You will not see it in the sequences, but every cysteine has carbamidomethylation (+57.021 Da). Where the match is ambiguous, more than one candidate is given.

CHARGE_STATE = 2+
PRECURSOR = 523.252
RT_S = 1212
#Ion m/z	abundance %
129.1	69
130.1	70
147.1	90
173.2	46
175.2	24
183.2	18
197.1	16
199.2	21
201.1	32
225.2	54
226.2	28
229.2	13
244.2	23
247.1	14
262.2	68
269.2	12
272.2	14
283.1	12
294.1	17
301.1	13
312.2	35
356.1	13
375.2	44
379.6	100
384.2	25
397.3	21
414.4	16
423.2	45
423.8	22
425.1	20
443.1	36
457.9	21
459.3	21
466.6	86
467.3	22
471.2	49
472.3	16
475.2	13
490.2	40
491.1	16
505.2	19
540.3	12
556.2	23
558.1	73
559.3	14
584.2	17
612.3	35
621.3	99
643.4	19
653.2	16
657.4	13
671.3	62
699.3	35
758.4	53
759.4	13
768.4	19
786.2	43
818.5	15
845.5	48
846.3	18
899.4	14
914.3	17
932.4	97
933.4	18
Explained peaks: [(147.1, "y1 +K"), (262.2, "y2 +D"), (375.2, "y3 +I"), (490.2, "y4 +D"), (621.3, "y5 +M"), (758.4, "y6 +H"), (379.6, "y6++"), (845.5, "y7 +S"), (423.2, "y7++"), (932.4, "y8 +S"), (466.6, "y8++"), (201.1, "b2 +IS"), (425.1, "b4 +SH"), (556.2, "b5 +M"), (671.3, "b6 +D"), (899.4, "b8 +ID"), (129.1, "y1-H2O"), (244.2, "y2-H2O"), (183.2, "b2-H2O"), (653.2, "b6-H2O"), (173.2, "a2"), (397.3, "a4"), (491.1, "y4 13C"), (759.4, "y6 13C"), (846.3, "y7 13C"), (933.4, "y8 13C")]
Hits: {"ISSHMDIDK": "near certain, 99%"}
Mods: none
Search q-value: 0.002
Organism: Homo sapiens
Measured neutral mass: 1044.489 Da
Specificity: one end was not made by the enzyme

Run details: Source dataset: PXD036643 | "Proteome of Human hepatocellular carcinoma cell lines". organism=Homo sapiens. The sample: run type: fraction series; strain: HCCLM3; material: cultured cells; health: hepatocellular carcinoma; medium: DMEM with 10% fetal bovine serum; extract: whole-cell lysate tryptic peptides, high-pH reversed-phase fractionated; fraction: 2. For digestion, trypsin was used. Tandem mass spectra were obtained on Q Exactive HF by means of HCD fragmentation. MS2 resolution: low (0.5 m/z tolerance).